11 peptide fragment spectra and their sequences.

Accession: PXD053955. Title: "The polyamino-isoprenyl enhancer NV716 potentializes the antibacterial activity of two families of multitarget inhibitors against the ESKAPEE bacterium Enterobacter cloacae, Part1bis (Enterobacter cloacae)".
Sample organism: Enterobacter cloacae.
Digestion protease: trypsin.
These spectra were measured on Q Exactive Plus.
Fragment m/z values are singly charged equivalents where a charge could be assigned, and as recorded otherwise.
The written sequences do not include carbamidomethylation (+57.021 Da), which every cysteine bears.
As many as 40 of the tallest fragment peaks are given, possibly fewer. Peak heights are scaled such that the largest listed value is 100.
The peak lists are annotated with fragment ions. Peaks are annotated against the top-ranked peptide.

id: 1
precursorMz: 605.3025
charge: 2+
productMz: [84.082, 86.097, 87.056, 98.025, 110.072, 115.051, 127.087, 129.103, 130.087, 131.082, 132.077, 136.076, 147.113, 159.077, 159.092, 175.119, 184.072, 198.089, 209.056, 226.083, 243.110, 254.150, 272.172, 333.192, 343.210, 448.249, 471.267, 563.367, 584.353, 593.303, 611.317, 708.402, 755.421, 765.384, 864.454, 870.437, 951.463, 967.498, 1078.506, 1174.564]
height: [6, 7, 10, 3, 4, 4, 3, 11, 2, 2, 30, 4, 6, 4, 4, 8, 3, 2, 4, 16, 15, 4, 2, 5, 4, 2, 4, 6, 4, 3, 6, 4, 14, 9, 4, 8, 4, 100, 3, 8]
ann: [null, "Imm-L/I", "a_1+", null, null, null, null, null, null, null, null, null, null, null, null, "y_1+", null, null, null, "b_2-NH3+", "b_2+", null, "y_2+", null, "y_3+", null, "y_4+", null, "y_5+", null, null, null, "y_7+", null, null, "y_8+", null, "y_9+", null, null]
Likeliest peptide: NQPDGNLQAPR, probability 99%
Modified residues: none
Calculated mass: 1208.5898 Da
Precursor mass error: +0.5 ppm
Intensity explained: 56%

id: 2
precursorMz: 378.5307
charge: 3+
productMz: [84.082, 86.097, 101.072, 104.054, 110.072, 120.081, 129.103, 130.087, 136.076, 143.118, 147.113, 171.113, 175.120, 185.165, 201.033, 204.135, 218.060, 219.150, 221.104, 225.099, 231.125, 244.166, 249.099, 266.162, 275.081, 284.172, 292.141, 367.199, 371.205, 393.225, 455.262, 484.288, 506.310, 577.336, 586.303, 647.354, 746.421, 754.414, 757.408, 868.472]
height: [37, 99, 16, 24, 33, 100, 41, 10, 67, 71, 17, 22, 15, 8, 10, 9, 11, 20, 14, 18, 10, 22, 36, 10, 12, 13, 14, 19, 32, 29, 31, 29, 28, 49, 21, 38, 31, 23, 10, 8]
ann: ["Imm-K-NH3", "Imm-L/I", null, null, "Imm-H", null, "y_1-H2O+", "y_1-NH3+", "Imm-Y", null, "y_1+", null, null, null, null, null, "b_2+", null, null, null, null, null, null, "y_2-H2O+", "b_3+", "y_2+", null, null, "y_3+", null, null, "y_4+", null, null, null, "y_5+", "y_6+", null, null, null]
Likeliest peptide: GCGIVYISHK, probability 99%
Modified residues: only the fixed ones
Calculated mass: 1132.5699 Da
Precursor mass error: +0.3 ppm
Intensity explained: 43%

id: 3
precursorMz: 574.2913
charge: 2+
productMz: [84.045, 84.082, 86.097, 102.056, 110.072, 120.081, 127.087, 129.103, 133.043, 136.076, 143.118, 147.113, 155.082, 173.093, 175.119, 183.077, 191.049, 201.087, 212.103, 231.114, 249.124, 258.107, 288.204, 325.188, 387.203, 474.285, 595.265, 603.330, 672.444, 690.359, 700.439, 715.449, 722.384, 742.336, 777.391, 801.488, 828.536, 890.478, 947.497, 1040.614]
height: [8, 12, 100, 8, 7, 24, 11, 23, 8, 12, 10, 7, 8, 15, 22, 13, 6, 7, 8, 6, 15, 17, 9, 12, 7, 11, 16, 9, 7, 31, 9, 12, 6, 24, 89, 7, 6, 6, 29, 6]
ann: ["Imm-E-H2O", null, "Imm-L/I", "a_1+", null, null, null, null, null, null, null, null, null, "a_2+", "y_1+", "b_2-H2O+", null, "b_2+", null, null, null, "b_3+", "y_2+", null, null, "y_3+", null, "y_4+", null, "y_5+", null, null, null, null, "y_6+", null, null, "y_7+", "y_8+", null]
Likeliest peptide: EAGLSSEWLR, probability 99%
Modified residues: none
Calculated mass: 1146.5669 Da
Precursor mass error: +1.0 ppm
Intensity explained: 58%

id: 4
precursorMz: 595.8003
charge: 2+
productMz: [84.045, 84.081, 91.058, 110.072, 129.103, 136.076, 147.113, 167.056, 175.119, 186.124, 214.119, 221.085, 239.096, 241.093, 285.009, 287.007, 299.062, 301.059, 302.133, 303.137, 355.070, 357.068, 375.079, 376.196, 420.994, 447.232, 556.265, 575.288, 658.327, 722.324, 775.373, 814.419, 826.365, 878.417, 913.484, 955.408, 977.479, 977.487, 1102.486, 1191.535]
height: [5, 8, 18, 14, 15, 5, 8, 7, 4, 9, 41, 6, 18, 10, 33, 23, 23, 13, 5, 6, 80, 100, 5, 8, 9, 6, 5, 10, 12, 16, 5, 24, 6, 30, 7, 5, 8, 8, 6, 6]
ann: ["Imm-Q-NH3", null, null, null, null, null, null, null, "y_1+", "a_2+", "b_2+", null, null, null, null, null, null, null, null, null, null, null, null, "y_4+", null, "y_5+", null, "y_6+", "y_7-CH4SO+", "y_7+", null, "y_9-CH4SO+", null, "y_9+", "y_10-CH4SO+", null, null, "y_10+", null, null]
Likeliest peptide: VNVGVM(ox)QAGSGR, probability 99%
Modified residues: oxidation on M6
Calculated mass: 1189.5874 Da
Precursor mass error: -1.1 ppm
Intensity explained: 29%

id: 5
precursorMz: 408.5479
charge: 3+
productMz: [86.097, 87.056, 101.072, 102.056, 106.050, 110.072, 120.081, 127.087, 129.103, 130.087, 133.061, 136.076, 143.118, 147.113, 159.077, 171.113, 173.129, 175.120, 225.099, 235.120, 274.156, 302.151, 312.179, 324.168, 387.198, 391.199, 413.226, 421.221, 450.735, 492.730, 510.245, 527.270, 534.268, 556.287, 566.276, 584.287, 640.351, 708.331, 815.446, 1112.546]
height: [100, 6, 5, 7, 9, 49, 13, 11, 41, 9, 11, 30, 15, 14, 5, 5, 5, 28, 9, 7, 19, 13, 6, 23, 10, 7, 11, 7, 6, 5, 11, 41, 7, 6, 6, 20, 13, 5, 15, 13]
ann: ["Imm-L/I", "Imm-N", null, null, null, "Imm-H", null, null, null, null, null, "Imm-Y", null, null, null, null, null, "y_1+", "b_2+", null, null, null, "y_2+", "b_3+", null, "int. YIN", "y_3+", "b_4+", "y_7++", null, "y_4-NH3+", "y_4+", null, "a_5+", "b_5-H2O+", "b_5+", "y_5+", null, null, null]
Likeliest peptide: HSVPYINTHR, probability 99%
Modified residues: none
Calculated mass: 1222.6207 Da
Precursor mass error: +1.0 ppm
Intensity explained: 61%
Organism: Enterobacter cloacae

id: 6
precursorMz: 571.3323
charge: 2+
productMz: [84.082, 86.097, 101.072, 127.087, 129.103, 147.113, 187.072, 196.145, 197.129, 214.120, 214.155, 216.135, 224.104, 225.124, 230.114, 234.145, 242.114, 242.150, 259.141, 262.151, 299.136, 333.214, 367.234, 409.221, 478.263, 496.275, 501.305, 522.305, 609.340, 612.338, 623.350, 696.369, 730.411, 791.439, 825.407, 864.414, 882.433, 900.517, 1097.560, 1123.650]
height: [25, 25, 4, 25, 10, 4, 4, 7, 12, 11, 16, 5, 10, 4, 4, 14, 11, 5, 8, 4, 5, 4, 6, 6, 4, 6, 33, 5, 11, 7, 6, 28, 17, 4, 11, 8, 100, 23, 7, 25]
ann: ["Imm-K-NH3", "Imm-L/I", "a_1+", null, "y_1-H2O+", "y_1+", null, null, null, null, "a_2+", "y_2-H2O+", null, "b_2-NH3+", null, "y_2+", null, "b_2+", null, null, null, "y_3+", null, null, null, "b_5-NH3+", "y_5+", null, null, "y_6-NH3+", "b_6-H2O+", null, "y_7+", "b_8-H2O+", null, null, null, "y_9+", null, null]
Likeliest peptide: QLGLTQPAVSK, probability 99%
Modified residues: none
Calculated mass: 1140.6503 Da
Precursor mass error: -0.2 ppm
Intensity explained: 41%

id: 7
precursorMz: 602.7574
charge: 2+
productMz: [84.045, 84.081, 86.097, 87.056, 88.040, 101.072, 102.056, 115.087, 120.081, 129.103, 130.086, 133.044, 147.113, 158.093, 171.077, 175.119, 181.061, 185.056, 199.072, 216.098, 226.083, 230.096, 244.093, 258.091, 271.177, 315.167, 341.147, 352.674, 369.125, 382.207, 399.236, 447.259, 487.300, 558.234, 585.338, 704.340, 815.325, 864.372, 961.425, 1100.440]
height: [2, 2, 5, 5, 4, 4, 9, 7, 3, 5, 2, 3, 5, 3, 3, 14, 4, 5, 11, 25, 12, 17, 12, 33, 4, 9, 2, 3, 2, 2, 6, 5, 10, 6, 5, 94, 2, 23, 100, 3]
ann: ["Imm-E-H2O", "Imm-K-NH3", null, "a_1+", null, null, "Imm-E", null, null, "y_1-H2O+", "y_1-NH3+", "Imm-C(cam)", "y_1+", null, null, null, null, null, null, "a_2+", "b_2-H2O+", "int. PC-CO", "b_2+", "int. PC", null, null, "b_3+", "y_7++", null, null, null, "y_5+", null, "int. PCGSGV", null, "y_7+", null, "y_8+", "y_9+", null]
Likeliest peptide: NEPCPCGSGVK, probability 99%
Modified residues: only the fixed ones
Calculated mass: 1203.5012 Da
Precursor mass error: -0.8 ppm
Intensity explained: 77%
Organism: Enterobacter cloacae

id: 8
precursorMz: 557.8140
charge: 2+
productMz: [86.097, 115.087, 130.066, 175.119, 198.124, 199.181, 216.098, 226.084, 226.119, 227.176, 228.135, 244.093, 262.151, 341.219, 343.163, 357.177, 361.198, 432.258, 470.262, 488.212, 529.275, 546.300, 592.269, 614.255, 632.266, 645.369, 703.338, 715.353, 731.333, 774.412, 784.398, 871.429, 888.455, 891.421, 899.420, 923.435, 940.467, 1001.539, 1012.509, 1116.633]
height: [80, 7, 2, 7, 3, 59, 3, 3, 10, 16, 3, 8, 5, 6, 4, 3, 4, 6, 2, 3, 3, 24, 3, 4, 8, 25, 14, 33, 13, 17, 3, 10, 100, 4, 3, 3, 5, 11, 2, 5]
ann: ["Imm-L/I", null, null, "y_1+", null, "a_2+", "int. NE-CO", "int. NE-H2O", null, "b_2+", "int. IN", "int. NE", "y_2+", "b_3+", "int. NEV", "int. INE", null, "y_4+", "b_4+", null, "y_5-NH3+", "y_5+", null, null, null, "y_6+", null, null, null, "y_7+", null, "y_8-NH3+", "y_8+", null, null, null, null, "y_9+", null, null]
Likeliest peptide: IINEVNGISR, probability 99%
Modified residues: none
Calculated mass: 1113.6142 Da
Precursor mass error: -0.7 ppm
Intensity explained: 75%

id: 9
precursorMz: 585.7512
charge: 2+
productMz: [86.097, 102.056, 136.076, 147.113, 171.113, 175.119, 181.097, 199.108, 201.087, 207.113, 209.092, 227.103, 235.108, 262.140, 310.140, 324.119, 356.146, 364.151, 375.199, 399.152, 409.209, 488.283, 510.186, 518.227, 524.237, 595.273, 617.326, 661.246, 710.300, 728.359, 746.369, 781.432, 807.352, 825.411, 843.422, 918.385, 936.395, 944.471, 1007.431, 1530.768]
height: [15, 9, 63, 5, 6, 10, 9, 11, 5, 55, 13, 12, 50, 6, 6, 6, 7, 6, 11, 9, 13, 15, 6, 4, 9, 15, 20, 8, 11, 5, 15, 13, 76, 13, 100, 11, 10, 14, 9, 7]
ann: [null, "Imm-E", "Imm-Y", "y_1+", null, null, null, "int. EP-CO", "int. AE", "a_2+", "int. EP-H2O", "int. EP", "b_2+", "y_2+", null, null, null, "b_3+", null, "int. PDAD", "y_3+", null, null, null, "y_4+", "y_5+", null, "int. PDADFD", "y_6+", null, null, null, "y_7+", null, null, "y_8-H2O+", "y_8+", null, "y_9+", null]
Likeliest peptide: YAEPDADFDK, probability 99%
Modified residues: none
Calculated mass: 1169.4877 Da
Precursor mass error: +0.1 ppm
Intensity explained: 59%

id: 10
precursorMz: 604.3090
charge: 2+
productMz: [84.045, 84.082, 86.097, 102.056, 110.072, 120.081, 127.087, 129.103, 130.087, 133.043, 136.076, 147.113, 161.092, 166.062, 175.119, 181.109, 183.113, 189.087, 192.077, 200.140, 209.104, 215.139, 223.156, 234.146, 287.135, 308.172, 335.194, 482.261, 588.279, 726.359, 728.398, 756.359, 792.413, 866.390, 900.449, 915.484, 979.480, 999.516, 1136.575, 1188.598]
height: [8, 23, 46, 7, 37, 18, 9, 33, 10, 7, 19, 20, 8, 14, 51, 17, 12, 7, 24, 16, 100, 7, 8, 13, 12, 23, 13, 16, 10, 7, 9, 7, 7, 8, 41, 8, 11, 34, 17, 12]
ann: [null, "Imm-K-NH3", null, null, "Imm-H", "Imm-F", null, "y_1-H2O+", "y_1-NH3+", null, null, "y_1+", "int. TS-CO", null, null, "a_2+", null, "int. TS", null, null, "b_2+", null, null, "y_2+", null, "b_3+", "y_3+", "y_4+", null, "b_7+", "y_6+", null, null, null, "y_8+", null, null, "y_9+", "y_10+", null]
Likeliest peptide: AHVGDFVFTSK, probability 99%
Modified residues: none
Calculated mass: 1206.6033 Da
Precursor mass error: +0.1 ppm
Intensity explained: 59%

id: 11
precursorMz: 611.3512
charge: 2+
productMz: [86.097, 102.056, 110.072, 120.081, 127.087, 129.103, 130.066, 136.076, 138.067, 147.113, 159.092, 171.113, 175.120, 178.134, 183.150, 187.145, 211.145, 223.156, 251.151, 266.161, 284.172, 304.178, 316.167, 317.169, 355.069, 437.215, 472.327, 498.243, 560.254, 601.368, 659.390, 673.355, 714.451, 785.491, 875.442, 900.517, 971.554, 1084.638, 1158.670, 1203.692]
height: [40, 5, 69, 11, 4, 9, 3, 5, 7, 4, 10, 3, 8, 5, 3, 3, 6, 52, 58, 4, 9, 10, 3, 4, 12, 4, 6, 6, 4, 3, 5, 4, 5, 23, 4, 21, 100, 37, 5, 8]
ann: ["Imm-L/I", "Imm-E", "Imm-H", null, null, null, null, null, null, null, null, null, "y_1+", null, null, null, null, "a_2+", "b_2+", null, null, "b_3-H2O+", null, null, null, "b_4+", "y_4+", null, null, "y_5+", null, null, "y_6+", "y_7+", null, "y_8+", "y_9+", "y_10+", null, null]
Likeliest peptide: HLADALELLAR, probability 99%
Modified residues: none
Calculated mass: 1220.6877 Da
Precursor mass error: +0.1 ppm
Intensity explained: 76%
Organism: Enterobacter cloacae